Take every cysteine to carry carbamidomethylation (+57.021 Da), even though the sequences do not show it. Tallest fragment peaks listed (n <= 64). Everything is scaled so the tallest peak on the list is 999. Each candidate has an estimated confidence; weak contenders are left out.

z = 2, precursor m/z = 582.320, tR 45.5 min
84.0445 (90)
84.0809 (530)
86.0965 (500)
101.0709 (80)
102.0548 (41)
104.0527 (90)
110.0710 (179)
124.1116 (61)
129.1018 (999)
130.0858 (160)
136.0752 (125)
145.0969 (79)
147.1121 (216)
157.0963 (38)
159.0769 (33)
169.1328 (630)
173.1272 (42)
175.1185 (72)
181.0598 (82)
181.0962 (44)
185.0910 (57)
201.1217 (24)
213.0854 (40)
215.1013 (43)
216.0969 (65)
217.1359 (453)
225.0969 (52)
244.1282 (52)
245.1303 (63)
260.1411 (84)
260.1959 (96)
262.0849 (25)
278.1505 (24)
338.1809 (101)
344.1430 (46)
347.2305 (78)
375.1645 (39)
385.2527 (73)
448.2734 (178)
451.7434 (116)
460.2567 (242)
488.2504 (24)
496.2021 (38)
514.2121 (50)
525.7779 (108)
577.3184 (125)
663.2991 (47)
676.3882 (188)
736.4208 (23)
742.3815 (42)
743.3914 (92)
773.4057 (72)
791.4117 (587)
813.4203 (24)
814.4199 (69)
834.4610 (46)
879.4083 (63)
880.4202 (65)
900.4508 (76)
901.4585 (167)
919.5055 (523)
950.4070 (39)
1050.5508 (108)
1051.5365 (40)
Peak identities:
147.1121: y1 +K
260.1959: y2 +L
347.2305: y3 +S
448.2734: y4 +T
577.3184: y5 +E
676.3882: y6 +V
791.4117: y7 +D
919.5055: y8 +K
460.2567: y8++
1050.5508: y9 +M
525.7779: y9++
245.1303: b2 +LM
488.2504: b4 +KD
129.1018: y1-H2O
130.0858: y1-NH3
773.4057: y7-H2O
451.7434: y8-NH3++
217.1359: a2
173.1272: internal SL-CO
201.1217: internal SL
215.1013: internal DV
244.1282: internal KD
260.1411: internal MK
344.1430: internal DVE
84.0445: immonium E-H2O
84.0809: immonium K-NH3
86.0965: immonium L/I
102.0548: immonium E
104.0527: immonium M
Best hit: LMKDVETSLK (0.99)
Modifications: none
Chemical formula: C50H90N12O17S
Theoretical neutral mass: 1162.6268 Da
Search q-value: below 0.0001
Organism: Mytilus edulis
Precursor neutral mass: 1162.625 Da
Order not shown by the fragments: none

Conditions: Sample source (organism): Mytilus edulis. Conditions of this sample: material: digestive gland mitochondria; extract: phosphoprotein enrichment; treatment: hypoxia-reoxygenation (10 min anoxia, 15 min reoxygenation). Digestion enzyme: trypsin. Data were collected on Q Exactive.